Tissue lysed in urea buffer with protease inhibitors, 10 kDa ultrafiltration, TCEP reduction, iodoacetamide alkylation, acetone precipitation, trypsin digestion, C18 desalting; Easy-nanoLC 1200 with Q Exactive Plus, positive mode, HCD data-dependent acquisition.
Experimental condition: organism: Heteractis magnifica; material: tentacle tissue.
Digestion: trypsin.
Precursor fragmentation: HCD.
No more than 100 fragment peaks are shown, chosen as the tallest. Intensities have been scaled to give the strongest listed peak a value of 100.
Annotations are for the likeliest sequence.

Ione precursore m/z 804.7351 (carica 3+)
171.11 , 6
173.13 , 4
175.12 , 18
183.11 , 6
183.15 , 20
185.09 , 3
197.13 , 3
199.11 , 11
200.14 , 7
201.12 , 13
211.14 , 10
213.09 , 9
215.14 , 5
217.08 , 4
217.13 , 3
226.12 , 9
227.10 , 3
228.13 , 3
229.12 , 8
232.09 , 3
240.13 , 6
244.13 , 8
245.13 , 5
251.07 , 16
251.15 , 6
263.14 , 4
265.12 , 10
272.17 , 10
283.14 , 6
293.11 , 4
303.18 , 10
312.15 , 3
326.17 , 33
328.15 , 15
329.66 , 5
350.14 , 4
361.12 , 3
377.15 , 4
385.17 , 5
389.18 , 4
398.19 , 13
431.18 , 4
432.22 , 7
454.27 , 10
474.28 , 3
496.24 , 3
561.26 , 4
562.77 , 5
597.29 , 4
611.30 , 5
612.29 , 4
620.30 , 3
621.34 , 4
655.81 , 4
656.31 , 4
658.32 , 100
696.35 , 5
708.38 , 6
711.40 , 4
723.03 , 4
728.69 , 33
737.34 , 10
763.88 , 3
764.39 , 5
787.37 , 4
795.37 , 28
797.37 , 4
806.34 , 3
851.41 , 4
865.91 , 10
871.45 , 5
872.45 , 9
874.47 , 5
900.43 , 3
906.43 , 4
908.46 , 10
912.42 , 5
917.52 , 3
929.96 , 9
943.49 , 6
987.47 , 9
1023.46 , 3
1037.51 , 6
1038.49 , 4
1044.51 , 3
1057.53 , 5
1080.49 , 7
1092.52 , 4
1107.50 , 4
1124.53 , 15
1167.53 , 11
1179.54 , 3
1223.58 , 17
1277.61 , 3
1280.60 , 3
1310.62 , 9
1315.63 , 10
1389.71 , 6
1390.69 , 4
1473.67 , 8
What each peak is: 658.32: y6, 326.17: b3, 728.69: y19^3+, 795.37: y7, 183.15: int PL-CO, 175.12: y1, 1124.53: y10, 201.12: a2, 398.19: y7^2+, 199.11: int PE-CO, 211.14: int PL, 303.18: y3, 454.27: int PLDK, 865.91: y15^2+, 737.34: y12^2+, 908.46: y8, 987.47: y17^2+, 213.09: int DP, 929.96: y16^2+, 1310.62: y11, 229.12: b2, 1473.67: y12, 244.13: int DK, 432.22: y4, 1037.51: y9, 251.15: int LH, 696.35: y18^3+, 329.66: y6^2+, 562.77: y10^2+, 1107.50: y10-NH3, 656.31: y11^2+ iso1, 389.18: y7-H2O^2+, 655.81: y11^2+, 217.08: int SE, 561.26: y5, 263.14: int VY, 185.09: int DP-CO, 227.10: int PE
Suggested sequence: LDPLDKGTVYWSELHPEEAGR (secure, 99%)
Molecular formula: C108H162N28O35
Mass error: +3.2 ppm
Backbone bonds with an ion: 16 of 20
Measured neutral mass: 2411.183 Da